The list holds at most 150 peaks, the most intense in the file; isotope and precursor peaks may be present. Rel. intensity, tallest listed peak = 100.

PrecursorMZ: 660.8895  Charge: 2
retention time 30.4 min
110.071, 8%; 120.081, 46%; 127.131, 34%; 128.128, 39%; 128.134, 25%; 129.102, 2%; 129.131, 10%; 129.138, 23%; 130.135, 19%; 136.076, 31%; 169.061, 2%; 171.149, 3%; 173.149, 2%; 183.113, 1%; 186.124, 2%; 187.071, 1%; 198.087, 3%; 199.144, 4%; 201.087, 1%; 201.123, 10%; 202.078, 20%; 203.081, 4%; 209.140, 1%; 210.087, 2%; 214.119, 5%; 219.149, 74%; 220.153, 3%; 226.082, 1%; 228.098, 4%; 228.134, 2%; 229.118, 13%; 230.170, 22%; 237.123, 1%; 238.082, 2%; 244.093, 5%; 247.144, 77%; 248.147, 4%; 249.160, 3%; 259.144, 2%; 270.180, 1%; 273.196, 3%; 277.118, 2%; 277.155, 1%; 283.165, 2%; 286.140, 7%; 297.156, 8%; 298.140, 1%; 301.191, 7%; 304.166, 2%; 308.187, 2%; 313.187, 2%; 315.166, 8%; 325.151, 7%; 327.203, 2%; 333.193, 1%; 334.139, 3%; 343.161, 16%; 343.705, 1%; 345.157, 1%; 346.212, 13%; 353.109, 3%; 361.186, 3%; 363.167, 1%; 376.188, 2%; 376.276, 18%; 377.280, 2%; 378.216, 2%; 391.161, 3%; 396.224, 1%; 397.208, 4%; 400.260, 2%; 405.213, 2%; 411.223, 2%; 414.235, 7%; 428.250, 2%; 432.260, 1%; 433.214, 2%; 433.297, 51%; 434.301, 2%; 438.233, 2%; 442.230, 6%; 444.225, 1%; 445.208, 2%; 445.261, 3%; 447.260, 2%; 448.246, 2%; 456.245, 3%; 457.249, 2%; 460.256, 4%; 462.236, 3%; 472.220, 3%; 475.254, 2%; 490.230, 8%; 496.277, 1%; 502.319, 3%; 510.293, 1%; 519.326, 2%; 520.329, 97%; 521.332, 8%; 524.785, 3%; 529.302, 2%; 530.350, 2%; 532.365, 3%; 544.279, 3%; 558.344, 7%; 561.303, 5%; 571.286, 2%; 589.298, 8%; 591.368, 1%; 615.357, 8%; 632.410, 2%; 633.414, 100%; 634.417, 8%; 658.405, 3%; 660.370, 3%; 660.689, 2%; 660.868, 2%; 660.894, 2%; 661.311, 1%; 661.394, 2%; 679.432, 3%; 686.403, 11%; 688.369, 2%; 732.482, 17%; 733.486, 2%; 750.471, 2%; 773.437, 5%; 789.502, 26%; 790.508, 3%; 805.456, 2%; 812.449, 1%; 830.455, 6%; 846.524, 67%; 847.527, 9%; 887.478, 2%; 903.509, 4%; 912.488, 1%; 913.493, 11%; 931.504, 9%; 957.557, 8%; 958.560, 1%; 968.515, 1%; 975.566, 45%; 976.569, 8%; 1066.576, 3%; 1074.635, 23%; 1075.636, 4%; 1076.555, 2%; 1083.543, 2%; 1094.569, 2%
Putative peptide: FVVEGGVLSGK(+229.16)
Probability: 0.99
Modifications: a TMT 6/10/11-plex tag on K11; Elemental formula: C58[13C]4H102N13[15N]O17; Precursor mass error: -0.6 ppm; Matched intensity: 75%; Backbone bonds with an ion: 9 of 10; Order taken from the database: F1-V2
Fragment assignments:
120.081	imm(F)
127.131	tag reporter
128.128	tag reporter
128.134	tag reporter
129.131	tag reporter
129.138	tag reporter
130.135	tag reporter
169.061	EG-H2O internal
171.149	VV-CO internal
183.113	LS-H2O internal
187.071	EG internal
199.144	VV internal
201.123	LS internal
214.119	GGV internal
219.149	a2
220.153	a2 isotope
226.082	EGG-H2O internal
229.118	VE internal
230.170	cleaved tag
244.093	EGG internal
247.144	b2
248.147	b2 isotope
270.180	GVL internal
286.140	VEG internal
327.203	GGVL internal
343.161	VEGG internal
346.212	b3
376.276	y1
377.280	y1 isotope
433.297	y2
434.301	y2 isotope
447.260	a4
475.254	b4
502.319	y3-H2O
520.329	y3
521.332	y3 isotope
561.303	a6
571.286	b6-H2O
589.298	b6
633.414	y4
634.417	y4 isotope
660.370	a7
660.894	p²⁺
661.394	p²⁺ isotope
688.369	b7
732.482	y5
733.486	y5 isotope
789.502	y6
790.508	y6 isotope
846.524	y7
847.527	y7 isotope
957.557	y8-H2O
958.560	y8-H2O isotope
975.566	y8
976.569	y8 isotope
1074.635	y9
1075.636	y9 isotope

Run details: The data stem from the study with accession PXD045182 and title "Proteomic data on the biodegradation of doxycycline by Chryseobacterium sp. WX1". Organism(s): Chryseobacterium sp. P567. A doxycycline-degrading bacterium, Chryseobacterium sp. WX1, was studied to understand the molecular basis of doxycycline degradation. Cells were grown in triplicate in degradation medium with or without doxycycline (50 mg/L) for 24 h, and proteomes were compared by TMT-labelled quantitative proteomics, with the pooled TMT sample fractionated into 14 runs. The protease here was trypsin. Data were collected with HCD fragmentation on Orbitrap Exploris 480.